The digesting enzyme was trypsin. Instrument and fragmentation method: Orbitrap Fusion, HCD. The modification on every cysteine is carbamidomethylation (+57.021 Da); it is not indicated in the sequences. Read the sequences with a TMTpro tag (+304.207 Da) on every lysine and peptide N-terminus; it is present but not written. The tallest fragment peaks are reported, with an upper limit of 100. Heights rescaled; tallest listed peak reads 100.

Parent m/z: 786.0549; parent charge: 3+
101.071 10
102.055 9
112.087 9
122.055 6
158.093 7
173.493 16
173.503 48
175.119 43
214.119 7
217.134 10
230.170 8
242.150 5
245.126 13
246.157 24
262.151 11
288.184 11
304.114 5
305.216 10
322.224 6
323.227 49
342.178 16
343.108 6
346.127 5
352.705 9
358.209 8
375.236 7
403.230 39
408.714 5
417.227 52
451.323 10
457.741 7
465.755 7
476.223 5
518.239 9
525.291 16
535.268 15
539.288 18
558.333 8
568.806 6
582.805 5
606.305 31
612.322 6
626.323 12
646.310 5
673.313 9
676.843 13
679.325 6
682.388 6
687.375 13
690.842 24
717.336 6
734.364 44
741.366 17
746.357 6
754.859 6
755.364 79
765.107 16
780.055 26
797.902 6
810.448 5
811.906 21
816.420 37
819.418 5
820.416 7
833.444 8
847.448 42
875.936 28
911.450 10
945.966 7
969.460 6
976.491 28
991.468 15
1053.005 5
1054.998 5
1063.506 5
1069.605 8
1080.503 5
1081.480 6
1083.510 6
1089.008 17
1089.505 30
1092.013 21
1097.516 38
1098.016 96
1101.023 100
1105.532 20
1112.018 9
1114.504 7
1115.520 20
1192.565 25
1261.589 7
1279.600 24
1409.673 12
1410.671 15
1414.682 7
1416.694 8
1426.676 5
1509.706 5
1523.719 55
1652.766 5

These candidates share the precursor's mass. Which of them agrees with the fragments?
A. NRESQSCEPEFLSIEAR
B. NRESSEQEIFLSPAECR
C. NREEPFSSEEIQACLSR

C; NREEPFSSEEIQACLSR. Compare the matched b and y ions: 7 for A, 6 for B and 30 for C.

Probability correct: 0.99
Matched peaks: 101.071 = imm(Q), 102.055 = imm(E), 112.087 = imm(R-NH3), 158.093 = y1-NH3, 175.119 = y1, 242.150 = int(IQ), 245.126 = y2-NH3, 262.151 = y2, 288.184 = b2^2+, 304.114 = int(SSE), 305.216 = tag ion, 346.127 = int(SEE), 352.705 = b3^2+, 358.209 = y3-NH3, 375.236 = y3, 408.714 = b4-NH3^2+, 417.227 = b4^2+, 465.755 = b5^2+, 518.239 = y4-NH3, 535.268 = y4, 539.288 = b6^2+, 558.333 = b2-NH3, 582.805 = b7^2+, 606.305 = y5, 626.323 = b8^2+, 687.375 = b3-NH3, 690.842 = b9^2+, 717.336 = y6-NH3, 734.364 = y6, 746.357 = b10-H2O^2+, 755.364 = b10^2+, 780.055 = parent-H2O^3+, 811.906 = b11^2+, 816.420 = b4-NH3, 833.444 = b4, 847.448 = y7, 875.936 = b12^2+, 911.450 = b13^2+, 969.460 = y16^2+, 976.491 = y8, 991.468 = b14^2+, 1105.532 = y9, 1192.565 = y10, 1261.589 = y11-H2O, 1279.600 = y11, 1426.676 = y12, 1509.706 = b10, 1523.719 = y13, 1652.766 = y14